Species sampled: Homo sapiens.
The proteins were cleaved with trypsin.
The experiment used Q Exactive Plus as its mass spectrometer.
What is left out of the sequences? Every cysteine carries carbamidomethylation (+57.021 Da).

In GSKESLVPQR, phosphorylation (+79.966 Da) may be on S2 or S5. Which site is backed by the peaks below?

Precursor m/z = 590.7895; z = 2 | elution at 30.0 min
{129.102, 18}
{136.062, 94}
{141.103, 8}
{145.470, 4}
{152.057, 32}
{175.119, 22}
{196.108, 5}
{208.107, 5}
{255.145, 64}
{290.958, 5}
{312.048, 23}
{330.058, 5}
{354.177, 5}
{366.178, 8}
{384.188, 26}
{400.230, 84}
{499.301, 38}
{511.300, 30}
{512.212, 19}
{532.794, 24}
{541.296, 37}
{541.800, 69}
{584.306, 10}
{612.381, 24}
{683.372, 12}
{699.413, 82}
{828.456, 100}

The site is S2, that is, GS[Phospho]KESLVPQR. The observation of y6 at 699.413 and y7 at 828.456 is consistent with S2 and inconsistent with S5.

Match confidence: very high, 99%
Marked peaks:
175.119 y1
255.145 b3-H3PO4
384.188 b4-H3PO4
400.230 y3
499.301 y4
541.800 precursor-H3PO4(2+)
584.306 b6-H3PO4
612.381 y5
683.372 b7-H3PO4
699.413 y6
828.456 y7